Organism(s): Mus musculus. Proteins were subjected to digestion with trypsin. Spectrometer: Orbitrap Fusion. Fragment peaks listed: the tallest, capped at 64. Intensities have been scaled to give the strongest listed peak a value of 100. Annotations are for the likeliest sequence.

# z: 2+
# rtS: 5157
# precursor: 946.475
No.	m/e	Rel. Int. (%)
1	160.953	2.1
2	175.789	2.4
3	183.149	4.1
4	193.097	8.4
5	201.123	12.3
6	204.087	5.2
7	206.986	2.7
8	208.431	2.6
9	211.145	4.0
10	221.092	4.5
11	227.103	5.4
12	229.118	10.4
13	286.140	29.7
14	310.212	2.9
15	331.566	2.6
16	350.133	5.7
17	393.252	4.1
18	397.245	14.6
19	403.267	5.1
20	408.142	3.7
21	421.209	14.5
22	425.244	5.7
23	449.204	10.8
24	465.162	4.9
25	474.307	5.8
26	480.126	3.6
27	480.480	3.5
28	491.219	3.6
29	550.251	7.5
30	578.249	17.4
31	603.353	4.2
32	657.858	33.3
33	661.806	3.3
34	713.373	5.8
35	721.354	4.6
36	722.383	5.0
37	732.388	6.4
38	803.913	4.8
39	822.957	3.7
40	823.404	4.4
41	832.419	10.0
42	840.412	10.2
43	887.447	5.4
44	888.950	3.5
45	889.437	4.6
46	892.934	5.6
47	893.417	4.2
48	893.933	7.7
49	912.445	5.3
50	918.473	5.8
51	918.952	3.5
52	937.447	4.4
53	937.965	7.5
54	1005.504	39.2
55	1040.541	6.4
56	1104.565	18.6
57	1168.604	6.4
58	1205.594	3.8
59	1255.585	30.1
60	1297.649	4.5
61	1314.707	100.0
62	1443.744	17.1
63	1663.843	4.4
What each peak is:
- 403.267: y3 +KQK
- 474.307: y4 +A
- 603.353: y5 +E
- 732.388: y6 +E
- 918.473: y7 +W
- 1005.504: y8 +S
- 1104.565: y9 +V
- 1314.707: y11 +PL
- 657.858: y11²⁺
- 1443.744: y12 +E
- 722.383: y12²⁺
- 803.913: y13²⁺ +Y
- 1663.843: y14 +G
- 832.419: y14²⁺
- 888.950: y15²⁺ +L
- 229.118: b2 +DL
- 286.140: b3 +G
- 449.204: b4 +Y
- 578.249: b5 +E
- 887.447: b8 +PLV
- 713.373: y12-H2O²⁺
- 823.404: y14-H2O²⁺
- 201.123: a2
- 421.209: a4
- 550.251: a5
- 937.965: parent-NH3²⁺
- 183.149: internal-PL-CO
- 193.097: internal-GY-CO
- 211.145: internal-PL
- 221.092: internal-GY
- 227.103: internal-EP
- 310.212: internal-PLV
- 350.133: internal-GYE
- 397.245: internal-PLVS
- 889.437: y15²⁺+i
Peptide call: DLGYEPLVSWEEAKQK
Conf.: very strong, 99%
Modifications: none
Monoisotopic mass: 1890.9363 Da
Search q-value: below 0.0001
Neutral mass: 1890.935 Da
Order not fixed by the main ion series: P6-L7, K14-K16